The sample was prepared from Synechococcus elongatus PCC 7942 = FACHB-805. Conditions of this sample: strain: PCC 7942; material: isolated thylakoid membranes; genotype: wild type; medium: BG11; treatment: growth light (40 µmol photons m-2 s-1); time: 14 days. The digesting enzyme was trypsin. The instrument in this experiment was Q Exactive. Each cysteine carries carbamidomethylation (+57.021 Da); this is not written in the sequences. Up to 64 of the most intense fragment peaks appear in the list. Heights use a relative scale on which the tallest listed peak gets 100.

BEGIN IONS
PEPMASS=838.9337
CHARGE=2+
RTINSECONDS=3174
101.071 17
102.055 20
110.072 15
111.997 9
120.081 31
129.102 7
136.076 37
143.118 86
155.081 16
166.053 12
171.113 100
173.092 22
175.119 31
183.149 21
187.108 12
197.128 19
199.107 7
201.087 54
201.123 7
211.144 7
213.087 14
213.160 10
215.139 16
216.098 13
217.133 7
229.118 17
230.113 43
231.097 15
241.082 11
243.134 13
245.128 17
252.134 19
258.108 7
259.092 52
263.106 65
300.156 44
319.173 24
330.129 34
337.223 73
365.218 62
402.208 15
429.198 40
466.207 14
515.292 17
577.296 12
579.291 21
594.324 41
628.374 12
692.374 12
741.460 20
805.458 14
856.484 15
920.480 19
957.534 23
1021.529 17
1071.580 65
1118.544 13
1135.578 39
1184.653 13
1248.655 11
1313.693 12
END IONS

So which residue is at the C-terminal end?
R (arginine).

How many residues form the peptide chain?
Residue count: 15.

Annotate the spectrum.
mz,ion
102.055,immonium E
143.118,a2
171.113,b2
175.119,y1
300.156,b3
319.173,y3
330.129,internal-AEE
402.208,y4-CH4SO
429.198,b4
466.207,y4
515.292,y5-CH4SO
579.291,y5
628.374,y6-CH4SO
692.374,y6
741.460,y7-CH4SO
805.458,y7
856.484,y8-CH4SO
920.480,y8
957.534,y9-CH4SO
1021.529,y9
1071.580,y10-CH4SO
1118.544,y10-NH3
1135.578,y10
1248.655,y11

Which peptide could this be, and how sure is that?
{"VAEEINTDLIIM(+15.99)GSR": 0.99}

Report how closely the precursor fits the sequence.
The theoretical m/z is 838.9298, which gives an error of +4.6 ppm.

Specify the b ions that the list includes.
b2, b3 and b4.